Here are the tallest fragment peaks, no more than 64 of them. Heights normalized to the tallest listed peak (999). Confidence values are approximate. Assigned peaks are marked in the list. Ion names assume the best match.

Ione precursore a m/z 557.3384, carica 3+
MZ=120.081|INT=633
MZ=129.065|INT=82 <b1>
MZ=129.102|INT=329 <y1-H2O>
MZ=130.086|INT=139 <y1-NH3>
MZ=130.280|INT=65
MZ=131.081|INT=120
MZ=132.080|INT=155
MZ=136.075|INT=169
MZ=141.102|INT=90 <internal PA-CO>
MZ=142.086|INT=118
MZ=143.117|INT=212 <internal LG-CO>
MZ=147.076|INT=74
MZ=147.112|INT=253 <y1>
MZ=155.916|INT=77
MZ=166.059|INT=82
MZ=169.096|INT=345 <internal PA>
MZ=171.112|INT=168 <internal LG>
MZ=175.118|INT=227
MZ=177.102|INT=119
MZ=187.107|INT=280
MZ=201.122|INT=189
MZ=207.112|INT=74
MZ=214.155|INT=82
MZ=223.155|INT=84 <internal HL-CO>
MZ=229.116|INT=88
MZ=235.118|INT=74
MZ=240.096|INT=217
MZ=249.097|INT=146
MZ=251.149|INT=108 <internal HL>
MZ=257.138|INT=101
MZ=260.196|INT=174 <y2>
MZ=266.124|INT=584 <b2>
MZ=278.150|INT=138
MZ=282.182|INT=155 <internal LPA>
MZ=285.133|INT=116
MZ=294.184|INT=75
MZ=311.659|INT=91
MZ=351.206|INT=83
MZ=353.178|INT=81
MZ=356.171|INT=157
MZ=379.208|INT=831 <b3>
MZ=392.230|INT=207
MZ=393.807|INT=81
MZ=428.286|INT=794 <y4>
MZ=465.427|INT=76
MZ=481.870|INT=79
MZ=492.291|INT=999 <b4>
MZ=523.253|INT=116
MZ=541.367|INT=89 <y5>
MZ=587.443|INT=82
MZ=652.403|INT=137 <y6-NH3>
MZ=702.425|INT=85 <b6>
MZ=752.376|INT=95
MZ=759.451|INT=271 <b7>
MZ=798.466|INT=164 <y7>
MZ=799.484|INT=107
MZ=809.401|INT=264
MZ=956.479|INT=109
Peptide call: (cam)-AHLLPLGIEQLPALK (favoured); else AH(cam)LLPLGIEQLPALK (outside chance)
The fragments leave the site open.
Neutral mass: 1668.993 Da

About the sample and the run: Biological source: Escherichia coli. The peptides come from proteins digested with trypsin. The instrument was Q Exactive, and the fragmentation method was HCD.